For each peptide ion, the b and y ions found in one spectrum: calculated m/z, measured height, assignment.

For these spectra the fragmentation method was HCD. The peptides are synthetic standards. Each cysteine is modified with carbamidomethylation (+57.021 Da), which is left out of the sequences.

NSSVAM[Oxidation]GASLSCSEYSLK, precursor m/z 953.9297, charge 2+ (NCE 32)
147.113 / 267 (y1)
202.082 / 864 (b2)
260.197 / 196 (y2)
289.114 / 252 (b3)
347.229 / 413 (y3)
388.183 / 126 (b4)
459.220 / 117 (b5)
510.292 / 339 (y4)
639.335 / 88 (y5)
726.367 / 218 (y6)
886.398 / 351 (y7)
973.430 / 816 (y8)
1086.514 / 357 (y9)
1173.546 / 898 (y10)
1244.583 / 246 (y11)
1301.604 / 999 (y12)
1448.640 / 316 (y13)
1519.677 / 454 (y14)

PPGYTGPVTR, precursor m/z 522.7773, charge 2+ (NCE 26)
175.119 / 43 (y1)
195.113 / 27 (b2)
252.134 / 11 (b3)
315.682 / 3 (y6^2)
397.214 / 2 (y7^2)
415.198 / 33 (b4)
472.288 / 33 (y4)
474.251 / 999 (y9^2)
516.245 / 20 (b5)
529.309 / 95 (y5)
573.267 / 10 (b6)
630.357 / 127 (y6)
793.420 / 42 (y7)
850.442 / 164 (y8)
870.436 / 24 (b9)
947.495 / 241 (y9)

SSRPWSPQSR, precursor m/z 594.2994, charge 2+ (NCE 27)
175.071 / 44 (b2)
175.119 / 204 (y1)
331.172 / 784 (b3)
429.217 / 203 (y7^2)
463.728 / 29 (b8^2)
487.262 / 115 (y4)
507.244 / 49 (b9^2)
550.783 / 34 (y9^2)
574.294 / 118 (y5)
614.305 / 60 (b5)
701.337 / 212 (b6)
857.426 / 999 (y7)
926.448 / 124 (b8)
1013.480 / 120 (b9)

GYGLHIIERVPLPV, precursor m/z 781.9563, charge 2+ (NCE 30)
215.139 / 999 (y2)
221.092 / 32 (b2)
278.114 / 190 (b3)
328.223 / 14 (y3)
391.198 / 14 (b4)
425.276 / 100 (y4)
520.288 / 75 (b9^2)
524.344 / 23 (y5)
528.257 / 302 (b5)
569.822 / 210 (b10^2)
586.861 / 359 (y10^2)
618.348 / 209 (b11^2)
641.341 / 256 (b6)
643.403 / 24 (y11^2)
671.914 / 56 (y12^2)
674.890 / 556 (b12^2)
680.445 / 102 (y6)
723.417 / 74 (b13^2)
753.446 / 20 (y13^2)
754.425 / 80 (b7)
809.488 / 183 (y7)
883.467 / 42 (b8)
922.572 / 565 (y8)
1035.656 / 386 (y9)
1039.568 / 54 (b9)
1138.637 / 161 (b10)
1172.715 / 197 (y10)
1348.774 / 334 (b12)

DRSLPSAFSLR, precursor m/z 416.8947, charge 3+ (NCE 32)
175.119 / 291 (y1)
236.629 / 5 (b4^2)
261.655 / 60 (y4^2)
272.135 / 73 (b2)
285.156 / 29 (b5^2)
288.203 / 121 (y2)
328.672 / 9 (b6^2)
359.167 / 293 (b3)
364.190 / 8 (b7^2)
375.235 / 751 (y3)
389.216 / 30 (y7^2)
472.251 / 999 (b4)
522.303 / 831 (y4)
569.304 / 15 (b5)
593.341 / 343 (y5)
656.336 / 231 (b6)
680.373 / 365 (y6)
727.373 / 171 (b7)
777.425 / 36 (y7)
874.442 / 4 (b8)

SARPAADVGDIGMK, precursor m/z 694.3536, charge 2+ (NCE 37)
147.113 / 343 (y1)
159.076 / 40 (b2)
278.153 / 198 (y2)
315.178 / 155 (b3)
335.169 / 347 (b7^2)
335.175 / 347 (y3)
384.704 / 47 (b8^2)
448.259 / 277 (y4)
470.728 / 47 (b10^2)
537.268 / 30 (y11^2)
554.305 / 41 (b6)
620.307 / 40 (y6)
669.331 / 463 (b7)
719.376 / 63 (y7)
768.400 / 35 (b8)
825.421 / 81 (b9)
940.448 / 999 (b10)
1053.532 / 52 (b11)
1073.530 / 88 (y11)
1110.554 / 263 (b12)
1241.594 / 75 (b13)

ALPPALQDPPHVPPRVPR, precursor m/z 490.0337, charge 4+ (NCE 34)
175.119 / 138 (y1)
185.128 / 59 (b2)
282.181 / 53 (b3)
319.863 / 97 (y8^3)
352.214 / 157 (y9^3)
361.227 / 97 (y6^2)
371.240 / 21 (y3)
379.234 / 20 (b4)
384.565 / 533 (y10^3)
410.761 / 105 (y7^2)
479.291 / 158 (y8^2)
503.288 / 48 (y13^3)
527.817 / 336 (y9^2)
559.318 / 132 (y15^3)
576.343 / 999 (y10^2)
591.669 / 123 (y16^3)
633.857 / 35 (y11^2)
721.447 / 77 (y6)
754.428 / 60 (y13^2)
838.473 / 36 (y15^2)

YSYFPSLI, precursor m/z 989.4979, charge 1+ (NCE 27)
132.102 / 7 (y1)
245.186 / 110 (y2)
251.103 / 46 (b2)
332.218 / 36 (y3)
414.166 / 166 (b3)
429.271 / 999 (y4)
561.234 / 68 (b4)
576.339 / 195 (y5)
658.287 / 21 (b5)
739.403 / 11 (y6)
745.319 / 17 (b6)
858.403 / 50 (b7)